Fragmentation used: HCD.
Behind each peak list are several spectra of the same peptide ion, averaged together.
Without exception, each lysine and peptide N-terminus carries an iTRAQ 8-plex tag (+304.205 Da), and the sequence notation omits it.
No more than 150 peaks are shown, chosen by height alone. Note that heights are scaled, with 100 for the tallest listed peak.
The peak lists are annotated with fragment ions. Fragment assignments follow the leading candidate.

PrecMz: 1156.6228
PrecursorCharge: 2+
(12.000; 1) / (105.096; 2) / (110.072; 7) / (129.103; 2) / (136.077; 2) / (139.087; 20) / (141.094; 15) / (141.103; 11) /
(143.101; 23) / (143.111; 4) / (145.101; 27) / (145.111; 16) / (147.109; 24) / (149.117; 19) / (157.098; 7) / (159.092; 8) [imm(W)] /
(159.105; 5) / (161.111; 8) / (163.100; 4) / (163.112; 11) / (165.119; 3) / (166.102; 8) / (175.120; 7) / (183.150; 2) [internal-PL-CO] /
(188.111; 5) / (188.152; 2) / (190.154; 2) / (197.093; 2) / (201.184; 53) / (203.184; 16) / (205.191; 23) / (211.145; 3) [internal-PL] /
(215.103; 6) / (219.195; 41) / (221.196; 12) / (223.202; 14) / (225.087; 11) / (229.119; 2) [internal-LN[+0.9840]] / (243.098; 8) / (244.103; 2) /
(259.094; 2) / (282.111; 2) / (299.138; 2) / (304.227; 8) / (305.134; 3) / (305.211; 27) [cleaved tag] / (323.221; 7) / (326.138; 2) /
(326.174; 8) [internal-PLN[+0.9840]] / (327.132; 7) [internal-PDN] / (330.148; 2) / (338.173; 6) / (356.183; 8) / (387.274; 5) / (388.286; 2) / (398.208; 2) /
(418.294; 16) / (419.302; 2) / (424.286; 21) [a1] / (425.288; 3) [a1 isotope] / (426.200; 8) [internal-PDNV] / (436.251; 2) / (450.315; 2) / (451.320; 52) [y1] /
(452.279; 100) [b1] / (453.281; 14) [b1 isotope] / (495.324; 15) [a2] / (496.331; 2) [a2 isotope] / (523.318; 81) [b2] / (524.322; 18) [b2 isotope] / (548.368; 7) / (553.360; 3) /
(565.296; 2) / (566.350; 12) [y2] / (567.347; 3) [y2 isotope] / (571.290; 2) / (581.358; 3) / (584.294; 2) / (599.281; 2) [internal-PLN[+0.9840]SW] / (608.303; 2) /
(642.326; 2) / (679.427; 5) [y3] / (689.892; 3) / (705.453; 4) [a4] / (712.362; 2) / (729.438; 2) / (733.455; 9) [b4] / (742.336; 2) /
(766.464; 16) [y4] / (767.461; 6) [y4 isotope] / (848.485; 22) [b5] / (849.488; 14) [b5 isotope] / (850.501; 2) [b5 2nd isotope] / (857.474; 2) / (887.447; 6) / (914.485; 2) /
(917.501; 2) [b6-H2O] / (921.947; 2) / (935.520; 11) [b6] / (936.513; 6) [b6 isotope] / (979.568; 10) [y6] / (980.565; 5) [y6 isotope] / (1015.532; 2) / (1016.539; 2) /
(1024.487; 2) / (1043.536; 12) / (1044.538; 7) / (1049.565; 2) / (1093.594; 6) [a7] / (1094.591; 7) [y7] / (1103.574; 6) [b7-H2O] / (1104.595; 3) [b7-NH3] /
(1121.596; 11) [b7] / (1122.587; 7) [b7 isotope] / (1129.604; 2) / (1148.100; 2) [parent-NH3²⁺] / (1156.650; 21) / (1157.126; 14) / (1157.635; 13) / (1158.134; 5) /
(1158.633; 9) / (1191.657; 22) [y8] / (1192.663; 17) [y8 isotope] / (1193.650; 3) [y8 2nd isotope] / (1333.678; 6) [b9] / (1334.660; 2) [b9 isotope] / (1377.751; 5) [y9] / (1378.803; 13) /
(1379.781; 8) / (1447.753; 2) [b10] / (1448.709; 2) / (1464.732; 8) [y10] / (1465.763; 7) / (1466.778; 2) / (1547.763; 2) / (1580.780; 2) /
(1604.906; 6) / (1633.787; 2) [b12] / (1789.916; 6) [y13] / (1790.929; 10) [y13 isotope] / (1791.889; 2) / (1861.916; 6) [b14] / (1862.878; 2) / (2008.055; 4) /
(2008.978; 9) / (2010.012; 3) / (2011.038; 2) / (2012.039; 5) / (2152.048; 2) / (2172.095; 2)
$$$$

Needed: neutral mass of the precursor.
That works out to 2311.231 Da: (m/z − 1.00728) × 2.

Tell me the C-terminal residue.
Lysine, symbol K.

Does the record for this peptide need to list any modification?
Yes, this peptide has deamidation on N5.

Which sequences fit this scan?
1. FAPLN[+0.9840]SWPDNVSLDK	99%

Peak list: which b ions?
b1, b2, b4, b5, b6, b7, b9, b10, b12 and b14.

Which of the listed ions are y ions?
y1, y2, y3, y4, y6, y7, y8, y9, y10 and y13.

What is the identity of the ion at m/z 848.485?
m/z 848.485, ion b5, the first 5 residues (FAPLN), charge 1+.